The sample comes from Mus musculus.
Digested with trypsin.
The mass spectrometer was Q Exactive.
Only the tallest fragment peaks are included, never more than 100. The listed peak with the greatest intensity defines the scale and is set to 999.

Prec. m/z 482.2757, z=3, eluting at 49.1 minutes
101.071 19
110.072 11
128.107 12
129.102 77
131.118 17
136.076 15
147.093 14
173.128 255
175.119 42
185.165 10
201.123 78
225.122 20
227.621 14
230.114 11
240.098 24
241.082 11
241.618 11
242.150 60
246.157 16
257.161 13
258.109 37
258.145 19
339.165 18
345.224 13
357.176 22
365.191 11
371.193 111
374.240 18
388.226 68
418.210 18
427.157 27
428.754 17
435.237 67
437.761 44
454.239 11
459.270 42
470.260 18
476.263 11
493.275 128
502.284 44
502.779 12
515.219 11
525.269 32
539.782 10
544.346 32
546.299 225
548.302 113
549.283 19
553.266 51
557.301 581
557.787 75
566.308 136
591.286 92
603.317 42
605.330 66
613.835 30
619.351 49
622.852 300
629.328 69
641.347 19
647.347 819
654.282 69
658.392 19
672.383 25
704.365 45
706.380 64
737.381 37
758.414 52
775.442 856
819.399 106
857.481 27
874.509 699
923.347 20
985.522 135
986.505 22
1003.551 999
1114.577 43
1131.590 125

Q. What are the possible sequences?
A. TVIQEVKTSNVAR
Est. probability: 99%

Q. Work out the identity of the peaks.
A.
| m/z | ion |
|---|---|
| 101.071 | Q immonium |
| 173.128 | a2 |
| 175.119 | y1 |
| 201.123 | b2 |
| 230.114 | internal QE-CO |
| 240.098 | internal QE-H2O |
| 242.150 | internal IQ |
| 246.157 | y2 |
| 258.109 | internal QE |
| 339.165 | internal QEV-H2O |
| 345.224 | y3 |
| 357.176 | internal QEV |
| 371.193 | internal IQE |
| 388.226 | y7²⁺ |
| 428.754 | y8-H2O²⁺ |
| 437.761 | y8²⁺ |
| 459.270 | y4 |
| 470.260 | internal VIQE |
| 493.275 | y9-H2O²⁺ |
| 502.284 | y9²⁺ |
| 546.299 | y5 |
| 557.301 | y10-H2O²⁺ |
| 566.308 | y10²⁺ |
| 622.852 | y11²⁺ |
| 647.347 | y6 |
| 672.383 | y12²⁺ |
| 758.414 | y7-NH3 |
| 775.442 | y7 |
| 857.481 | y8-NH3 |
| 874.509 | y8 |
| 1003.551 | y9 |
| 1114.577 | y10-NH3 |